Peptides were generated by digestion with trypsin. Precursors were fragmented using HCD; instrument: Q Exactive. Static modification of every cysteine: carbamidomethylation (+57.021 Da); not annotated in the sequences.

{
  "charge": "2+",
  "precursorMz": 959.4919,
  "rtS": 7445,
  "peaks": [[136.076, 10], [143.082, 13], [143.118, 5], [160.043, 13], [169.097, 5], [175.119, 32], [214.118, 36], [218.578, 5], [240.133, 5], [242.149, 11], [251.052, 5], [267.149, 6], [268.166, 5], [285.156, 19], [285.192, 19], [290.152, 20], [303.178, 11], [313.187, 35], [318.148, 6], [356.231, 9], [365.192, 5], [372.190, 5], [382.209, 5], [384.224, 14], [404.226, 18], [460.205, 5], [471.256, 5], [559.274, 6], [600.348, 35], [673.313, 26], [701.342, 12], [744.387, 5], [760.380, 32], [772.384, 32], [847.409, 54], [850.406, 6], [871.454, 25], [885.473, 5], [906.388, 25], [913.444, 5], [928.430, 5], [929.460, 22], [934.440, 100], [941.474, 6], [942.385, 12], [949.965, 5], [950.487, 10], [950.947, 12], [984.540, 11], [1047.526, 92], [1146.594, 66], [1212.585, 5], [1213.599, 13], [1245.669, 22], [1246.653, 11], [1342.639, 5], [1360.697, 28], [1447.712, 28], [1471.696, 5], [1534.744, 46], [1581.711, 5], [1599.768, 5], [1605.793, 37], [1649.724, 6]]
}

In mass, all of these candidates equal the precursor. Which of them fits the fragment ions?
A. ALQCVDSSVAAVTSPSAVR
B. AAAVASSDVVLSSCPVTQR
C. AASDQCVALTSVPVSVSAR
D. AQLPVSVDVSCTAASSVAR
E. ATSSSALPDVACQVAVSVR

AAAVASSDVVLSSCPVTQR, option B. Looking at matched b and y ions, we get 3 for A, 23 for B, 2 for C, 3 for D and 2 for E.

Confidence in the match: 0.99
What each peak is:
175.119 → y1 +R
303.178 → y2 +Q
404.226 → y3 +T
600.348 → y5 +PV
760.380 → y6 +C
847.409 → y7 +S
934.440 → y8 +S
1047.526 → y9 +L
1146.594 → y10 +V
1245.669 → y11 +V
1360.697 → y12 +D
1447.712 → y13 +S
1534.744 → y14 +S
1605.793 → y15 +A
143.082 → b2 +AA
214.118 → b3 +A
313.187 → b4 +V
384.224 → b5 +A
471.256 → b6 +S
673.313 → b8 +SD
772.384 → b9 +V
871.454 → b10 +V
984.540 → b11 +L
285.192 → a4
356.231 → a5
744.387 → a9
950.487 → p-H2O(2+)
242.149 → int(AAV)